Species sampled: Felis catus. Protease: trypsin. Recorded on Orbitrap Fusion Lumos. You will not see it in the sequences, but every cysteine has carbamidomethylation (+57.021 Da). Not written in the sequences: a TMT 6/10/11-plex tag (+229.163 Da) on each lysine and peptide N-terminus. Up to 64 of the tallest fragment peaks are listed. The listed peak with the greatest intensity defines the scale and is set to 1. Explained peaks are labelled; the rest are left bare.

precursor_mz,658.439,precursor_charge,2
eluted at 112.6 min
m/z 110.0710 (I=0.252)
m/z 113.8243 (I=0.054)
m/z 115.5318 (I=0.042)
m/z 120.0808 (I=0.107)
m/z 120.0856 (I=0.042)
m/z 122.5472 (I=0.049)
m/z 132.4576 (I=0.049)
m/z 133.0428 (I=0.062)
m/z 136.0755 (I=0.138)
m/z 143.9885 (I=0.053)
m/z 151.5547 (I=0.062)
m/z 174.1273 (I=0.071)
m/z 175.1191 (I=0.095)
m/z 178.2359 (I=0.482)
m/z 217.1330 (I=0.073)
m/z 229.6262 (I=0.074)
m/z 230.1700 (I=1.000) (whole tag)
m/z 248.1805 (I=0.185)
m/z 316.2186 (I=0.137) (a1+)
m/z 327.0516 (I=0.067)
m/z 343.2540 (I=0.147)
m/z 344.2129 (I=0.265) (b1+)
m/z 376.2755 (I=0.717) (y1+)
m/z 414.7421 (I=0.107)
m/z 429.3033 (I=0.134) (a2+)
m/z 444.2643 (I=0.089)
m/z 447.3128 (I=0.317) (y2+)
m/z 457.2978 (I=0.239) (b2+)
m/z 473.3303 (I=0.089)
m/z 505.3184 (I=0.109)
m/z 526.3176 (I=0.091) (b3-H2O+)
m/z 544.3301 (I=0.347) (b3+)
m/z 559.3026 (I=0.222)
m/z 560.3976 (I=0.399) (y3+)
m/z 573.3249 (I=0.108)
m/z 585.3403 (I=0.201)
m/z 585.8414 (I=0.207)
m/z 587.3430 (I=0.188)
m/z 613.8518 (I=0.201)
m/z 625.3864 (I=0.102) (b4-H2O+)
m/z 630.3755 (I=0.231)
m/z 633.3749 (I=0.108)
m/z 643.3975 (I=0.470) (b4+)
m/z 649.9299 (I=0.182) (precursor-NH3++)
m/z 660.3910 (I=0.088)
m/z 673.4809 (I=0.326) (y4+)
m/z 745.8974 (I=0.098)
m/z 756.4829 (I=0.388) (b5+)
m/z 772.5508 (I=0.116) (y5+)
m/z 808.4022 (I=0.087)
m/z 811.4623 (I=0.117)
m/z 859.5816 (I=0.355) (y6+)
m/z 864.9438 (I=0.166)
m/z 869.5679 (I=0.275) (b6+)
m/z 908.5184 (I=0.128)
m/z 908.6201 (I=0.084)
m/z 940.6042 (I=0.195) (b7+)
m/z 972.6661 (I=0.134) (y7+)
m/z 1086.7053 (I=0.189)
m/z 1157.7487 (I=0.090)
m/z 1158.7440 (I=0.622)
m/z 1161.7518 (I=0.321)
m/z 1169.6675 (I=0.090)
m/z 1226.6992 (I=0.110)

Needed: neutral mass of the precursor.
1314.863 Da [(m/z − 1.00728) × 2].

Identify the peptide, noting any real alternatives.
NLSVILAK
Probability correct: 99%
Could also be: none close

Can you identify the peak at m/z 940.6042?
The ion b7+ gives the peak at m/z 940.6042; it corresponds to the first 7 residues (NLSVILA), charge 1+.